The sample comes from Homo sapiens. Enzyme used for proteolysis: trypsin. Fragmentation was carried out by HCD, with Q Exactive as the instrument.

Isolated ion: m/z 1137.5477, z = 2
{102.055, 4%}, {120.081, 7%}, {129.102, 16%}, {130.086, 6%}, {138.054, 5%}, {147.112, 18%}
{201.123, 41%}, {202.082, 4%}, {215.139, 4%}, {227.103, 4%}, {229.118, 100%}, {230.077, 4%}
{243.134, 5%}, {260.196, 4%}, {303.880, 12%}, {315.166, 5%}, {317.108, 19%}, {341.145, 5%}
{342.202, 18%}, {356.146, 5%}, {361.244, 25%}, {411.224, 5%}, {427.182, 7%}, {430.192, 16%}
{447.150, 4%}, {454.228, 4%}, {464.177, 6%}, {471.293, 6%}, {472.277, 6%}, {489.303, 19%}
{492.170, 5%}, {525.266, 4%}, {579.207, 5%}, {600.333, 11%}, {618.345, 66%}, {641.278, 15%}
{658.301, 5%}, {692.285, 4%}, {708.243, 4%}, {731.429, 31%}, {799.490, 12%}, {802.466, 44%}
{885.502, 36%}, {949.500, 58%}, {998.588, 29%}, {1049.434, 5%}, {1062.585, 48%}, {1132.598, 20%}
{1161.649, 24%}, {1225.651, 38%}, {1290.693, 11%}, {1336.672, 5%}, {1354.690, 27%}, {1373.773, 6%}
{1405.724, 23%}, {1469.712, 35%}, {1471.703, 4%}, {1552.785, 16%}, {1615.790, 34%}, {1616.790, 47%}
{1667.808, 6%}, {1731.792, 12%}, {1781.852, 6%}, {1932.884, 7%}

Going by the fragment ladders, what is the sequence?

Neutral precursor mass: 2273.081 Da, from m/z 1137.5477 at charge 2+.

Start at 19.018 (water plus a proton) and follow the y series from the C-terminus:
y1 147.112: +128.094 = K
y2 260.196: +113.084 = L/I
y3 361.244: +101.048 = T
y4 489.303: +128.059 = Q
y5 618.345: +129.042 = E
y6 731.429: +113.084 = L/I
y7 802.466: +71.037 = A
y8 949.500: +147.034 = M(+15.99)
y9 1062.585: +113.085 = L/I
y10 1225.651: +163.066 = Y
y11 1354.690: +129.039 = E
y12 1469.712: +115.022 = D
y13 1616.790: +147.078 = F
y? 1932.884: +316.094 = a gap of unknown composition
Taking the last y ion from MH+ leaves 341.20 = a gap of unknown composition

b ions: N-terminus first, starting mass one proton (1.007):
b2 229.118: +228.111 = a mass that would fit D + L/I, or E + V, or M + P
b3 342.202: +113.084 = L/I
b? 658.301: +316.099 = a gap of unknown composition
b? 1049.434: +391.133 = a gap of unknown composition

That gives (228.111 Da)L(316.099 Da)FDEYLM[+15.9949]ALEQTLK; these steps do not settle the rest. Mass does not tell L from I, so L stands for either.

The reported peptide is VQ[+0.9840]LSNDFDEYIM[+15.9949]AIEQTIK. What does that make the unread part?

Gap 228.111 -> VQ[+0.9840] (228.111)
Gap 316.099 -> SND (316.102)
Calculated mass 2273.077 Da; observed 2273.081 Da.

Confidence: very high, 98%
Ions assigned:
ion	m/z
imm E	102.055
imm F	120.081
y1-H2O	129.102
y1-NH3	130.086
y1	147.112
a2	201.123
SN internal	202.082
TI internal	215.139
b2	229.118
ND internal	230.077
Q[+0.9840]L internal	243.134
y2	260.196
LSN internal	315.166
SND internal	317.108
b3	342.202
y3	361.244
b4-H2O	411.224
LSND internal	430.192
SNDF internal	464.177
y4-H2O	471.293
y4-NH3	472.277
y4	489.303
NDFD internal	492.170
b5-H2O	525.266
y5-H2O	600.333
y5	618.345
b6-NH3	641.278
b6	658.301
y6	731.429
y7	802.466
y8-CH4SO	885.502
y8	949.500
y9-CH4SO	998.588
b9	1049.434
y9	1062.585
y10-CH4SO	1161.649
y10	1225.651
y11-CH4SO	1290.693
y11-H2O	1336.672
y11	1354.690
y12-CH4SO	1405.724
y12	1469.712
y13-CH4SO	1552.785
y13	1616.790
y14-CH4SO	1667.808
y15-CH4SO	1781.852
y16	1932.884